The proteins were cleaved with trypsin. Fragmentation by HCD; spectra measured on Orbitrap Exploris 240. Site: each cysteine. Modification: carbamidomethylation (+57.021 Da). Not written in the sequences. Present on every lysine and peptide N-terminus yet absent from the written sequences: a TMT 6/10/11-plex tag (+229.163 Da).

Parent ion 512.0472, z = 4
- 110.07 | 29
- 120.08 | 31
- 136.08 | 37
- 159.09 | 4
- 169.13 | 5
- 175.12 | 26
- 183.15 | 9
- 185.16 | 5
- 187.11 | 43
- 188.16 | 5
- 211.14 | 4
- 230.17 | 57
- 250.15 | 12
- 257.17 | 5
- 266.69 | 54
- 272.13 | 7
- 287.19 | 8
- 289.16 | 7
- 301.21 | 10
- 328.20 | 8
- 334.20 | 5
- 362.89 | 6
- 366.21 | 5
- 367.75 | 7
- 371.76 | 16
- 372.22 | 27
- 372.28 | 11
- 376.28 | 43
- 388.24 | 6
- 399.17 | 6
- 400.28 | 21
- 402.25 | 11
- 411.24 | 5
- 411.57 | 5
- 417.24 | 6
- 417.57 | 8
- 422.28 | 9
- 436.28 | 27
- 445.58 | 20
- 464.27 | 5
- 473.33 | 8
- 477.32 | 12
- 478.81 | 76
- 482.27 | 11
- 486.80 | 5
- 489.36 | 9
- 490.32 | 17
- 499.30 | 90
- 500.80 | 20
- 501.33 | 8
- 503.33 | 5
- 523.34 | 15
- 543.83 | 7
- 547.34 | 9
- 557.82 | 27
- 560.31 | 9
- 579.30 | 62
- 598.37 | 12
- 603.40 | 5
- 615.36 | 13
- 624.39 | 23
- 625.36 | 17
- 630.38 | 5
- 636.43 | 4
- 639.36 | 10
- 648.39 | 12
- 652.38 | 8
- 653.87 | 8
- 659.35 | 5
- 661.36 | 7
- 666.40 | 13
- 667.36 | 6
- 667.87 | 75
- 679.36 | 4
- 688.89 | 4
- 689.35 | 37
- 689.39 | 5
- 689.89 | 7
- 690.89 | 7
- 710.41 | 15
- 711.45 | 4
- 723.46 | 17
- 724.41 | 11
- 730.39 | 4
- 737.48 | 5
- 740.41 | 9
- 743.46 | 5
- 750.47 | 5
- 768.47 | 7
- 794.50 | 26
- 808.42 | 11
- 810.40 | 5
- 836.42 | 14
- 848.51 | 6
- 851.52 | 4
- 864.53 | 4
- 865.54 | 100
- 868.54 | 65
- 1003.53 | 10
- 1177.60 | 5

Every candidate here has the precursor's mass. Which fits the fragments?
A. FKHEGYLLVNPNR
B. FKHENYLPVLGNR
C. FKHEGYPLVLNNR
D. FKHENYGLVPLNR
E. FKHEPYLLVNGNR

Answer: D
Totals of matched b and y ions: 6 for A, 12 for B, 7 for C, 18 for D and 6 for E.

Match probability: 99%
Peak assignments: 175.12 (y1), 289.16 (y2), 402.25 (y3), 499.30 (y4), 250.15 (y4^2+), 598.37 (y5), 711.45 (y6), 768.47 (y7), 367.75 (b2^2+), 436.28 (b3^2+), 500.80 (b4^2+), 334.20 (b4^3+), 557.82 (b5^2+), 372.22 (b5^3+), 639.36 (b6^2+), 667.87 (b7^2+), 445.58 (b7^3+), 724.41 (b8^2+), 272.13 (y2-NH3), 482.27 (y4-NH3), 579.30 (y10-NH3^2+), 659.35 (b7-NH3^2+), 110.07 (imm(H)), 120.08 (imm(F)), 136.08 (imm(Y)), 230.17 (whole tag)